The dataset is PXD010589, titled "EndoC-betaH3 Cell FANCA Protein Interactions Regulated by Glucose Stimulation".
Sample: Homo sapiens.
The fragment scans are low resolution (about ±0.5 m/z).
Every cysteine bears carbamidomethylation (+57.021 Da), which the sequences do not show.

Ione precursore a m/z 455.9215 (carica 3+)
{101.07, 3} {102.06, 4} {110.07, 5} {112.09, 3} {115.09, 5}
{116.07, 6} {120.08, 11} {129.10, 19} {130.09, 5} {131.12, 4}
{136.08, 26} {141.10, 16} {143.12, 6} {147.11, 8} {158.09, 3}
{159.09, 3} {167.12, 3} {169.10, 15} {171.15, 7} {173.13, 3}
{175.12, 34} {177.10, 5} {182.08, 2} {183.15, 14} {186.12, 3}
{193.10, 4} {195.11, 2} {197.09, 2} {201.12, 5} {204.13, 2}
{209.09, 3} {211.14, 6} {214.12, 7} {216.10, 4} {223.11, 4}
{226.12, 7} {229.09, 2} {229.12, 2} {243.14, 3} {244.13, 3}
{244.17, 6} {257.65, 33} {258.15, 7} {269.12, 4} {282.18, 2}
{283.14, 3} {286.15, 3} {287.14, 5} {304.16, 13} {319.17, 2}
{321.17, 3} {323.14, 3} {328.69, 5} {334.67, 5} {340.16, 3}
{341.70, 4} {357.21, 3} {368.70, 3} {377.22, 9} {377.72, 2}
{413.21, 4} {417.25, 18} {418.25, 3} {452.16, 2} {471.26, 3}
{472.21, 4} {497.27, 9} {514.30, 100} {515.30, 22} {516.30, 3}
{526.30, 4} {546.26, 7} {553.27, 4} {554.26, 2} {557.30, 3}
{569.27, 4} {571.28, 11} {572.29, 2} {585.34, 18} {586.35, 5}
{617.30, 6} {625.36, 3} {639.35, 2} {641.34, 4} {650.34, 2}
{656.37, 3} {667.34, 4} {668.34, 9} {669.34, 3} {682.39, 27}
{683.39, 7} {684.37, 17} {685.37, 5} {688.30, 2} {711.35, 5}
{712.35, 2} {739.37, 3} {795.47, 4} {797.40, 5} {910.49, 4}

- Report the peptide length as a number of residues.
  Peptide length = 11 residues.

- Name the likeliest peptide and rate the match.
  IKLTQAT[Phospho]LIER
Reliability: good
Close rivals: none found

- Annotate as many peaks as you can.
  175.12 = y1; 304.16 = y2; 417.25 = y3; 418.25 = y3 iso1; 497.27 = y8-H2O++; 514.30 = y9-H3PO4++; 684.37 = y6-H3PO4; 685.37 = y6-H3PO4 iso1; 711.35 = y5; 712.35 = y5 iso1; 910.49 = y7

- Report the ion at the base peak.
  At m/z 514.30: y9-H3PO4++, corresponding to the last 9 residues (LTQATLIER), charge 2+ after loss of phosphoric acid.

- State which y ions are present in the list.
  y1, y2, y3, y5 and y7.

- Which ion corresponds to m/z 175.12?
  The signal at m/z 175.12 is annotated y1: the last residue (R), charge 1+.